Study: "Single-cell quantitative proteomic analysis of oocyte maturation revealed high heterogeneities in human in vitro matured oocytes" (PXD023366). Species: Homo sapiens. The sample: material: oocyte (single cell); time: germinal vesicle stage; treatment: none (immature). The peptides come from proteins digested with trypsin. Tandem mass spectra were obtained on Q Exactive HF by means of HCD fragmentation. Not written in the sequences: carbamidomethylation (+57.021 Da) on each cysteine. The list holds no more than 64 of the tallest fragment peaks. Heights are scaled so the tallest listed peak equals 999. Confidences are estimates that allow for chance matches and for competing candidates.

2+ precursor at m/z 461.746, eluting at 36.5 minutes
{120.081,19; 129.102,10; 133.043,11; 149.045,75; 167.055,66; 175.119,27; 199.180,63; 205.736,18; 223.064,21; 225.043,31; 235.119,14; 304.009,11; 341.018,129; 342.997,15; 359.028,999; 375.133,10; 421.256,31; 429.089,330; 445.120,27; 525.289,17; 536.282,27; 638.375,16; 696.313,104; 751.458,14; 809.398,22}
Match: LLCDVFR [90%]
Chemical formula: C41H67N11O11S
Calculated mass: 921.4742 Da
Matched intensity: 14%
Cleavages seen: 5 of 6
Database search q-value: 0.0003
Protein's organism: Homo sapiens
Measured neutral mass: 921.477 Da
Stretches of unproven order: V5-F6
Assignments: 175.119 is y1+, 421.256 is y3+, 536.282 is y4+, 696.313 is y5+, 809.398 is y6+, 199.180 is a2+, 120.081 is F immonium, 133.043 is C(cam) immonium